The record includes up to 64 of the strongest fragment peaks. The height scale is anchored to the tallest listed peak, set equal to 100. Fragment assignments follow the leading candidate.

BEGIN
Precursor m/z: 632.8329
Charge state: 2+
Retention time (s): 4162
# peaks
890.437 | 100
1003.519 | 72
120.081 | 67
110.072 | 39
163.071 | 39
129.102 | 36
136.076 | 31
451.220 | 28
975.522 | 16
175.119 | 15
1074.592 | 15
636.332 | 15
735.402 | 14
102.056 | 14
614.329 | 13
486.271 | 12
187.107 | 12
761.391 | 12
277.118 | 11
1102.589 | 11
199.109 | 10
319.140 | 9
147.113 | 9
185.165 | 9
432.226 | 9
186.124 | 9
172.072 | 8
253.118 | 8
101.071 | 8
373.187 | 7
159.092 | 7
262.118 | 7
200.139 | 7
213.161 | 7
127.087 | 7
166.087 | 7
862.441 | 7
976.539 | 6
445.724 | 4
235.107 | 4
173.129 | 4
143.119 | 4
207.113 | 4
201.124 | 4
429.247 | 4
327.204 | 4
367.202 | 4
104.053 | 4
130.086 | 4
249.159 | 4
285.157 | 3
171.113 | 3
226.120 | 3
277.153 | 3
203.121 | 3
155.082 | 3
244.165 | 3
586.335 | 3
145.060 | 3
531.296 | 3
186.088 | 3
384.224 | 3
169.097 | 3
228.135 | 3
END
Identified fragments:
163.071	y2 +SG
145.060	b2 +SG
614.329	b6
761.391	b7 +F
890.437	b8 +E
445.724	b8++
1003.519	b9 +L
1102.589	b10 +V
862.441	a8
975.522	a9
1074.592	a10
102.056	imm(E)
120.081	imm(F)
Putative peptide: SGDRVVFELVSG
Certainty: 0.98
PTMs: none
Elemental formula: C55H89N15O19
Precursor mass error: +4.2 ppm
Matched intensity: 46%
Bond coverage: 6 of 11
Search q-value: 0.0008
Taxon: Dreissena polymorpha
Observed mass: 1263.651 Da
Order taken from the database: S1-G2, D3-V6, S11-G12

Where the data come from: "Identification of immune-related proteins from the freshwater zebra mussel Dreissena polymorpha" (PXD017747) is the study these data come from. Species: Dreissena polymorpha. Digest: trypsin. Data acquired on Q Exactive HF.